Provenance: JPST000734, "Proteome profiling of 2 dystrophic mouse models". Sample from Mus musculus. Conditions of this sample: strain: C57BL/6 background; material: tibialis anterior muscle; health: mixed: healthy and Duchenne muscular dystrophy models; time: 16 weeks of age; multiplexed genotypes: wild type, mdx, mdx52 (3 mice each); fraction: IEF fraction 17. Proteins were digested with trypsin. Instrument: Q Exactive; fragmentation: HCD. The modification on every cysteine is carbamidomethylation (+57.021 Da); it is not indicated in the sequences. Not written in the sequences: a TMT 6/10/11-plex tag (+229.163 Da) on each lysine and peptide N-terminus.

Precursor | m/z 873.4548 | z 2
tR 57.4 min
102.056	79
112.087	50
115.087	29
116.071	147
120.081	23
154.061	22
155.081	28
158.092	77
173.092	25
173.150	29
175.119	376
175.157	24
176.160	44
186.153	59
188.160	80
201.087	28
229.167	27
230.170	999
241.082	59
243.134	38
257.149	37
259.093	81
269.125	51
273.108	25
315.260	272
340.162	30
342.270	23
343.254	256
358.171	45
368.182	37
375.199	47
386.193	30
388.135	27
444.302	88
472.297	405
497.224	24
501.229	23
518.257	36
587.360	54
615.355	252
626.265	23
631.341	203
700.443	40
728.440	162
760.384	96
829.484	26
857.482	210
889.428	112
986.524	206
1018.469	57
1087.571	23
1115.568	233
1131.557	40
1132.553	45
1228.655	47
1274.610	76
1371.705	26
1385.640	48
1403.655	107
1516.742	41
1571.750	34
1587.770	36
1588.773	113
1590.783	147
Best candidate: IEE[Methyl]LEEEIE[Methyl]AER (confidence 45%); alternatively IEE[Methyl]LEEELE[Methyl]AER (confidence 45%)
The I/L forms fit the peaks equally well.
Measured neutral mass: 1744.895 Da
Peak labels under the best match: 175.119 y(1); 375.199 y(3); 518.257 y(4); 631.341 y(5); 760.384 y(6); 889.428 y(7); 1018.469 y(8); 1131.557 y(9); 1274.610 y(10); 1403.655 y(11); 343.254 b(1); 472.297 b(2); 615.355 b(3); 728.440 b(4); 857.482 b(5); 986.524 b(6); 1115.568 b(7); 1228.655 b(8); 1371.705 b(9); 158.092 y(1)-NH3; 358.171 y(3)-NH3; 501.229 y(4)-NH3; 1385.640 y(11)-H2O; 315.260 a(1); 444.302 a(2); 587.360 a(3); 700.443 a(4); 829.484 a(5); 1087.571 a(7); 173.092 int. AE-CO; 201.087 int. AE; 241.082 int. EE-H2O; 243.134 int. LE; 257.149 int. E[Methyl]L; 259.093 int. EE; 273.108 int. EE[Methyl]; 368.182 int. EE[Methyl]L-H2O; 386.193 int. EE[Methyl]L; 388.135 int. EEE; 102.056 imm. E; 112.087 imm. R-NH3; 230.170 whole tag; 1132.553 y(9) iso1